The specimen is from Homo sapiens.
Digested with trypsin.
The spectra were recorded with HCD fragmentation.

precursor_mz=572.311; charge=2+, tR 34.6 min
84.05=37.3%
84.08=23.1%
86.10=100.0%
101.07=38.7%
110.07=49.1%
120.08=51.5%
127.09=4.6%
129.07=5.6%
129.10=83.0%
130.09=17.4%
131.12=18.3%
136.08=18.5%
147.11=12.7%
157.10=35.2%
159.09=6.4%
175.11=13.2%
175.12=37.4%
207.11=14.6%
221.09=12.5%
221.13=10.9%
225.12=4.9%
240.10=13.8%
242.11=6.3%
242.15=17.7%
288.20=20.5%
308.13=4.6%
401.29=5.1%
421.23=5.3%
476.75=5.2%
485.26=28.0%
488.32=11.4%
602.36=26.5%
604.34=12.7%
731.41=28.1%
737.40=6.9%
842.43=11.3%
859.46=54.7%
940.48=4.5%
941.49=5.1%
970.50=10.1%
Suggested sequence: [+43.0058]-LQQENSILR - 0.99
Formula: C47H82N16O17; Precursor neutral mass: 1142.607 Da; Order not shown by the fragments: none
Ion assignments: immonium E-H2O 84.05, immonium L/I 86.10, immonium Q 101.07, a1 129.10, b1 157.10, y1 175.12, y2 288.20, y3 401.29, y7-H2O 2+ 421.23, y8-H2O 2+ 485.26, y4 488.32, y5 602.36, y6 731.41, y7-NH3 842.43, y7 859.46, y8-NH3 970.50